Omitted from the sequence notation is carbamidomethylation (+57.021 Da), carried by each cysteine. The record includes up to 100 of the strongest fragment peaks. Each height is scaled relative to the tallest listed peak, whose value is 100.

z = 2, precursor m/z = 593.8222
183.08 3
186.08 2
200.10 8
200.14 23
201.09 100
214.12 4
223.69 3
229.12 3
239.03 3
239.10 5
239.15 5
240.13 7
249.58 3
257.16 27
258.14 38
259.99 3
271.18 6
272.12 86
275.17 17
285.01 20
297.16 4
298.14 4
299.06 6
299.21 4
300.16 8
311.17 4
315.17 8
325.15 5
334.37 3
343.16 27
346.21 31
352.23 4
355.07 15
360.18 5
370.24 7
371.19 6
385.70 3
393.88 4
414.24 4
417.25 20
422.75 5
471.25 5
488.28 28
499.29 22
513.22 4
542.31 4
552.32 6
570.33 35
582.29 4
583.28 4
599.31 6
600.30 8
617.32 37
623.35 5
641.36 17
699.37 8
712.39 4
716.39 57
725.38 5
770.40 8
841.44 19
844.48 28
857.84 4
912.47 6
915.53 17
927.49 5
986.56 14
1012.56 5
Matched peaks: 183.08 -> b2-H2O | 200.10 -> internal AQ | 200.14 -> internal AK | 201.09 -> b2 | 214.12 -> internal AAA | 229.12 -> internal VE | 257.16 -> y2-H2O | 258.14 -> y2-NH3 | 271.18 -> internal AAK | 272.12 -> b3 | 275.17 -> y2 | 299.21 -> internal AKV | 300.16 -> y6-H2O^2+ | 315.17 -> a4 | 325.15 -> b4-H2O | 343.16 -> b4 | 346.21 -> y3 | 370.24 -> internal AAKV | 371.19 -> internal VEAA | 385.70 -> b8^2+ | 414.24 -> y8-NH3^2+ | 417.25 -> y4 | 422.75 -> y8^2+ | 471.25 -> b5 | 488.28 -> y5 | 552.32 -> b6-H2O | 570.33 -> b6 | 599.31 -> y6-H2O | 600.30 -> y6-NH3 | 617.32 -> y6 | 699.37 -> b7 | 716.39 -> y7 | 770.40 -> b8 | 841.44 -> b9 | 844.48 -> y8 | 912.47 -> b10 | 915.53 -> y9 | 986.56 -> y10
Likeliest peptide: AEAAKVEAAAQK (0.90)
Chemical formula: C50H87N15O18 | Calculated mass: 1185.6354 Da | Error: -4.6 ppm | Share of listed intensity explained: 80% | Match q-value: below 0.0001 | From protein: Uncharacterized protein (LMXM_11_1030, E9ANP7) | Protein positions: 248-259 | Organism: Leishmania mexicana | Order not fixed by the main ion series: A1-E2, Q11-K12

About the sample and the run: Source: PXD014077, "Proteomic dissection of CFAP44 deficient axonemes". Source species: Leishmania mexicana MHOM/GT/2001/U1103. Experimental condition: strain: MHOM/GT/2001/U1103 Cas9 T7; material: flagellar skeletons (axonemes) of promastigotes; genotype: parental (Cas9 T7); extract: detergent- and salt-insoluble flagellar skeleton fraction. The digest was prepared with trypsin. Instrument used: Q Exactive. Fragmentation used: HCD.